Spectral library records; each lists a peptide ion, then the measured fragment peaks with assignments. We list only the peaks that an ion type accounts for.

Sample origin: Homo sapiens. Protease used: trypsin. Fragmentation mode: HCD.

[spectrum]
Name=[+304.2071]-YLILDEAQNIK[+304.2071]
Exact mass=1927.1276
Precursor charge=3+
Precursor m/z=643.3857
#Mass	abundance	Annotation
136.08	15.58	Imm-Y
200.10	9.28	int(AQ)
201.12	5.21	int(LD-CO)
217.08	5.64	int(DE-CO)
229.12	24.44	int(LD)
243.11	5.70	int(QN)
245.08	24.84	int(DE)
305.22	13.34	whole tag
316.11	3.10	int(DEA)
342.20	5.20	int(ILD)
358.16	6.80	int(LDE)
440.29	5.95	a1
451.32	100.00	y1
468.28	32.54	b1
553.37	4.89	a2
564.41	28.17	y2
581.36	85.60	b2
661.42	5.58	y3-NH3
666.45	6.00	a3
678.45	24.46	y3
694.45	93.46	b3
789.48	11.32	y4-NH3
806.51	5.23	y4
807.53	24.79	b4
922.56	32.93	b5
1051.60	11.75	b6
1122.64	4.49	b7
Match confidence: very strong, 99%